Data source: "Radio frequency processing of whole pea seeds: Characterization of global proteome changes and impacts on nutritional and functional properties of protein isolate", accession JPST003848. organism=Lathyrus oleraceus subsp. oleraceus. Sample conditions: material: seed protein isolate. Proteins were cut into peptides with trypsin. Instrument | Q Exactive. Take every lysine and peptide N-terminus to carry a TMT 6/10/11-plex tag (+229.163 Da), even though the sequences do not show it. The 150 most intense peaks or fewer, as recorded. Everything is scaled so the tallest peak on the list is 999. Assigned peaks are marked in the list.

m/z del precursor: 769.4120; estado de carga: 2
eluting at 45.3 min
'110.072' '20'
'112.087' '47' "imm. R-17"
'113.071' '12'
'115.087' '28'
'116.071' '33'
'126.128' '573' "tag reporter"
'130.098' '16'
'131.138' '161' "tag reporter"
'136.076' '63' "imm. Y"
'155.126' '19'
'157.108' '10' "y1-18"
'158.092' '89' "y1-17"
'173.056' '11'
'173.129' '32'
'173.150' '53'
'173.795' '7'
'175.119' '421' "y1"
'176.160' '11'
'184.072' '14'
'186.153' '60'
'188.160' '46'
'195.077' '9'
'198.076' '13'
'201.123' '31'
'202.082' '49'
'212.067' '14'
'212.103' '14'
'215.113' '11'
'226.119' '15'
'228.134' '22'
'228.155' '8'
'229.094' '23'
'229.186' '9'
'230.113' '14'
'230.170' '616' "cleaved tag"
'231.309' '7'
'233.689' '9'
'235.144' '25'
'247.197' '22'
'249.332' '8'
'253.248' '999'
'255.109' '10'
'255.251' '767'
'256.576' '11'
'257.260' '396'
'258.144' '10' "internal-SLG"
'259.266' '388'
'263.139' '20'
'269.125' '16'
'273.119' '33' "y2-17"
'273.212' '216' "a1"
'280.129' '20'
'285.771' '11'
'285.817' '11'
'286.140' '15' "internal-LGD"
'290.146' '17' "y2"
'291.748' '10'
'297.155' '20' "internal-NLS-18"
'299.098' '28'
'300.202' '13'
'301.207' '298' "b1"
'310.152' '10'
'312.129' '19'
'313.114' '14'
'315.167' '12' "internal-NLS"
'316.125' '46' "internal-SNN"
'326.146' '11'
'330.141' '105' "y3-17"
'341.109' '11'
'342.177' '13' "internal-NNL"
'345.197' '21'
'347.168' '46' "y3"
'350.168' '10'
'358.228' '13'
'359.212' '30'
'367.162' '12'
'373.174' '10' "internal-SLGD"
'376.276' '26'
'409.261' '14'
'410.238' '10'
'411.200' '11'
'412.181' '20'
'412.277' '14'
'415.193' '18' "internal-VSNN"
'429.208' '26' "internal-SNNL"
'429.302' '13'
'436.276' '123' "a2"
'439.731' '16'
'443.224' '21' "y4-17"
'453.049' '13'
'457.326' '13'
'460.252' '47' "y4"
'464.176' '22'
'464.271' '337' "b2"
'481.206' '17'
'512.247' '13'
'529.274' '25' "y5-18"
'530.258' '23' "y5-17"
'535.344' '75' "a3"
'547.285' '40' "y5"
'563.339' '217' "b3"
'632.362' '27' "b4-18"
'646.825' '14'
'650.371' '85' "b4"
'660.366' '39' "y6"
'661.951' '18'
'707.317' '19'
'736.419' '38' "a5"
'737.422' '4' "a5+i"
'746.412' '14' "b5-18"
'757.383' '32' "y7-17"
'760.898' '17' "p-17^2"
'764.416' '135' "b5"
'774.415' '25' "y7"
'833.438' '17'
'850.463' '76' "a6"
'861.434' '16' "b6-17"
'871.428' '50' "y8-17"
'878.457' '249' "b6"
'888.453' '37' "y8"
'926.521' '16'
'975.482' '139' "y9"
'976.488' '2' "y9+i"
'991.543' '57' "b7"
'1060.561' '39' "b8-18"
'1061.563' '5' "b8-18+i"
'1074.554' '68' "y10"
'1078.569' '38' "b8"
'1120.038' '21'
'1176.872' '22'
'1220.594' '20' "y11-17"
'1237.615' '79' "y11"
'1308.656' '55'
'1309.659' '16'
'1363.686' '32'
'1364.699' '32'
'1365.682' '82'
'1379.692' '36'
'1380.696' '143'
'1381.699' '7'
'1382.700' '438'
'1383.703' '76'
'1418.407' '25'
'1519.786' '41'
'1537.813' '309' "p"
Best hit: AYVSNNLSLGDR (high)
PTMs: only the fixed ones
Elemental formula: C63[13C]4H109N18[15N]O22
Theoretical neutral mass: 1536.8099 Da
Precursor mass error: -0.3 ppm
Explained intensity: 53%
Order taken from the database: none